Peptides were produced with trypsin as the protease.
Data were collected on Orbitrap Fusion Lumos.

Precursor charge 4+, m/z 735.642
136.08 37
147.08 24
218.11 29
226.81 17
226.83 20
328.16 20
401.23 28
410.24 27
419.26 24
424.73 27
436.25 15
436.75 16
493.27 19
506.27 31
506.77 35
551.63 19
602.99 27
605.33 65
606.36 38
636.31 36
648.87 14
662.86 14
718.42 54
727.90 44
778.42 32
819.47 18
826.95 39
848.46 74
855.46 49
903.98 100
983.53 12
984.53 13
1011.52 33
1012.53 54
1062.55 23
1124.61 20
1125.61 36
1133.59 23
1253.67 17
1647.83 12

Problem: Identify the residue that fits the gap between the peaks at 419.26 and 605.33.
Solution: The residue matching the gap of 186.07 is tryptophan (W), residue mass 186.08.

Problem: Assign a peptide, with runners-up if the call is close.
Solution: [TMTpro]-NWLTADGAPGPTGTGGFIAEK[TMTpro]DR, near certain

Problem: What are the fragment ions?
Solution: 903.98 y15^2; 605.33 b2; 718.42 b3; 855.46 y14^2; 727.90 y11^2; 826.95 y13^2; 778.42 y12^2; 602.99 y15^3; 419.26 b1; 1062.55 b7; 1133.59 b8; 551.63 y13^3; 819.47 b4; 648.87 y9^2